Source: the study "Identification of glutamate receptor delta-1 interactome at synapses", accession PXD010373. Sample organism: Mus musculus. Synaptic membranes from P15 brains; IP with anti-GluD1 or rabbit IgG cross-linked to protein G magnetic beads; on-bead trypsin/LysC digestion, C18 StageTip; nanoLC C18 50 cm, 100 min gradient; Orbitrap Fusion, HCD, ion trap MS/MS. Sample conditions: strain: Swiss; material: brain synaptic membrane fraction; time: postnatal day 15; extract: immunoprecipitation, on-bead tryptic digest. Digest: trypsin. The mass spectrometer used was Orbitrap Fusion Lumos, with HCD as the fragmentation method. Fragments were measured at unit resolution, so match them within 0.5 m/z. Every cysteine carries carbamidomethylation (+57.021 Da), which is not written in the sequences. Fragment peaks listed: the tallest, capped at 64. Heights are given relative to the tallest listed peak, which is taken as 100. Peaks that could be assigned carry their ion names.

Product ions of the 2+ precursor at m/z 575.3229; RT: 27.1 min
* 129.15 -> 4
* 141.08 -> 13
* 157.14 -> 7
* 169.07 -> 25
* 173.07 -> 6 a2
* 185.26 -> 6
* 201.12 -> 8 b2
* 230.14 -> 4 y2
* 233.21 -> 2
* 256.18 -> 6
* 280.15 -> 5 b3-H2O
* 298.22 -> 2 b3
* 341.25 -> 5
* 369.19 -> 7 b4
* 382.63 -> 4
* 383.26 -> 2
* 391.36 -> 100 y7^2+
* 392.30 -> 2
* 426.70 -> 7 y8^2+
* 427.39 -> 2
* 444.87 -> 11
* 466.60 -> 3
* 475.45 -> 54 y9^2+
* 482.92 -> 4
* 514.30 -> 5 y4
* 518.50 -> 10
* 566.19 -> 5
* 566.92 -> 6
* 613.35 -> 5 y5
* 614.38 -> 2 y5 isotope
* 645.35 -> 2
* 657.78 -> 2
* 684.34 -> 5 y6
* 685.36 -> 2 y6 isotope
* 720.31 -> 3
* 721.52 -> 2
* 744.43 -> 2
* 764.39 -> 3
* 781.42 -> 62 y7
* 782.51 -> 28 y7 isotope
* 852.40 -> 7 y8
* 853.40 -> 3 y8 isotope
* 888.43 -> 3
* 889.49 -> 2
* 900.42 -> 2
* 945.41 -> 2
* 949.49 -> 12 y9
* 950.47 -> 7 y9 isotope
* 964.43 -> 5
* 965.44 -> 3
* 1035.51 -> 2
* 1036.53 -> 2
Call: LSPAPAVRQPN (prob. 0.99)
Modifications: none
Theoretical neutral mass: 1148.6302 Da
Matched intensity: 68%
Source protein: Testis-specific Y-encoded-like protein 5 (Tspyl5, Q69ZB3)
Location: 396-406
Taxon: Mus musculus
Observed mass: 1148.631 Da